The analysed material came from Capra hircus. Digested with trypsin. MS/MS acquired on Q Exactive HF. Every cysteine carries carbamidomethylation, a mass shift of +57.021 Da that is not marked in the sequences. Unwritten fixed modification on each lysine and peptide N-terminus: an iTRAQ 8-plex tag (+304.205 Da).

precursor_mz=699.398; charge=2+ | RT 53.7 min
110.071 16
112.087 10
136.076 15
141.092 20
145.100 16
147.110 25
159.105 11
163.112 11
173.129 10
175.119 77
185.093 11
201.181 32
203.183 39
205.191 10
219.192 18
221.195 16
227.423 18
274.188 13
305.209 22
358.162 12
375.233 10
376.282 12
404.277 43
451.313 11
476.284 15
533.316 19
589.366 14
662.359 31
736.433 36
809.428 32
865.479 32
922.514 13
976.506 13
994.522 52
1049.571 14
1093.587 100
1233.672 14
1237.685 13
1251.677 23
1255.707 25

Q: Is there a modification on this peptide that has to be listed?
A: None to report.

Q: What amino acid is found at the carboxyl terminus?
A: It is arginine (R).

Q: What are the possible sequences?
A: VEEFLTTVR
Est. probability: 0.99
Could also be: nothing close

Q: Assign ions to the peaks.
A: {"175.119": "y1", "994.522": "y8", "404.277": "b1", "736.433": "y6", "809.428": "b4", "865.479": "y7", "662.359": "b3", "533.316": "b2", "476.284": "y4", "589.366": "y5", "274.188": "y2", "922.514": "b5", "976.506": "y8-H2O", "376.282": "a1", "112.087": "imm. R-NH3", "375.233": "y3"}